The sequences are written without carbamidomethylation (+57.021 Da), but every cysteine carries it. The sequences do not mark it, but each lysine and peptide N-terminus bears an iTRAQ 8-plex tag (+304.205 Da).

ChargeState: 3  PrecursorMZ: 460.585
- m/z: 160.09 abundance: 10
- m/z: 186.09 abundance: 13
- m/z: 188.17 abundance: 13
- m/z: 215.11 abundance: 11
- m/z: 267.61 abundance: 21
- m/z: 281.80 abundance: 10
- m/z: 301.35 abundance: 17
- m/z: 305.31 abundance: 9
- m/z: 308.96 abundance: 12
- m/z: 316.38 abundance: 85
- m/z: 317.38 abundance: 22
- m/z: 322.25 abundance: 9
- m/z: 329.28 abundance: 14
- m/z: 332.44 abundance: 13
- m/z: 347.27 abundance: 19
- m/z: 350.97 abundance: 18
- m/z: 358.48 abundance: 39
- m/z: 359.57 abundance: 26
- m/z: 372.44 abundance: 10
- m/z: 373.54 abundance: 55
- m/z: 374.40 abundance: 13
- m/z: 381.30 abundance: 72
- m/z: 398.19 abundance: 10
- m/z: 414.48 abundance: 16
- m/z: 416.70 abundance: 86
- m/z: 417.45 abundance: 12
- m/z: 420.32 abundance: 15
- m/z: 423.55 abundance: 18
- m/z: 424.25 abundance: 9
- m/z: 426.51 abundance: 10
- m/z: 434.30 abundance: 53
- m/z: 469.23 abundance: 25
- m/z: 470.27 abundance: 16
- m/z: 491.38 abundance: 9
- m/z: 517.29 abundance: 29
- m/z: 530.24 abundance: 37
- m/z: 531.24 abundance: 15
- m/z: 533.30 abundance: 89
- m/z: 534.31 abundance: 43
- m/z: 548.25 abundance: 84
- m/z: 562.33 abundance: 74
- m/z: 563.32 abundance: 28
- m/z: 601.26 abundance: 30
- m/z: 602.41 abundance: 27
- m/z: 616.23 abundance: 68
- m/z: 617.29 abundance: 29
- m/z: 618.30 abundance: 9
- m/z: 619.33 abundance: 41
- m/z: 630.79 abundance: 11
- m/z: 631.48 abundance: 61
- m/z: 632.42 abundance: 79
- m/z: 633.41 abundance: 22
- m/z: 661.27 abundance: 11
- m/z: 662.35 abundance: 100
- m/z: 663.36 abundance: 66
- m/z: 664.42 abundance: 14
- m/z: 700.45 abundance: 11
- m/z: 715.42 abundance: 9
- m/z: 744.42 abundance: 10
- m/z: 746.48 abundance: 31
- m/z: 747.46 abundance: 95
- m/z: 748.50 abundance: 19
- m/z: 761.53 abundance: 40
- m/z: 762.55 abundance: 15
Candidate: DLEVANSTAR - 0.99
Mods: only the fixed ones
Molecular formula: C50[13C]7H98N17[15N]O21
Theoretical neutral mass: 1378.7359 Da
Intensity explained: 29%
Marked peaks: y(3) 347.27, b(5)++ 416.70, b(1) 420.32, y(8)++ 424.25, y(4) 434.30, b(7)++ 517.29, b(2) 533.30, y(5) 548.25, y(6) 619.33, b(3) 662.35, b(4) 761.53, b(4) M+1 762.55

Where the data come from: The sample was obtained from Rattus rattus. Experimental condition: material: INS-1E insulinoma cells; strain: INS-1E. The proteins underwent trypsin digestion. Tandem mass spectra were obtained on LTQ Orbitrap Velos by means of CID fragmentation. Fragment tolerance: 0.5 m/z.